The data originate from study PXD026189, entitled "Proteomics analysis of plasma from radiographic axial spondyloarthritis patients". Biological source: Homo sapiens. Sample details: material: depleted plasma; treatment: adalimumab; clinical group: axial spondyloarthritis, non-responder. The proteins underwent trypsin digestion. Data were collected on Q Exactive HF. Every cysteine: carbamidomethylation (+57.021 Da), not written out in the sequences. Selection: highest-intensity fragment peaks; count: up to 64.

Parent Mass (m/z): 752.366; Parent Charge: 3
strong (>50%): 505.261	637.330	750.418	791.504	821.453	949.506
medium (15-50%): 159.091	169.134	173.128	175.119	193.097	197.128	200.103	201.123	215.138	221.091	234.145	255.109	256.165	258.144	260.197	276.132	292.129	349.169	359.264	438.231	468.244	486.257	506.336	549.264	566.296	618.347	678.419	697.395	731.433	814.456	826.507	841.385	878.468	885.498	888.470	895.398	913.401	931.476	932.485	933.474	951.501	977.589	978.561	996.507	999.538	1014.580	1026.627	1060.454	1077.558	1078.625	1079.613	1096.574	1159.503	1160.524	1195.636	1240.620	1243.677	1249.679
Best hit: GYGSTQATFM[Oxidation]VFQALAQYQK - very strong, 99%
Formula: C102H151N25O31S
Theoretical neutral mass: 2254.0729 Da
Matched intensity: 37%
Bonds covered: 10 of 19
Neutral mass: 2254.076 Da
Peptide ends: one end was not made by the enzyme
Stretches of unproven order: G1-Y2, G3-F9, Y18-K20
Peak labels: a2 = 193.10, b2 = 221.09, ALA internal = 256.17, y2-NH3 = 258.14, y3 = 438.23, y4-NH3 = 549.26, y4 = 566.30, y5 = 637.33, y6 = 750.42, y7 = 821.45, b9-H2O = 895.40, b9 = 913.40, y8-NH3 = 932.49, y8 = 949.51, b10 = 1060.45, y9 = 1096.57, b11 = 1159.50, y10 = 1195.64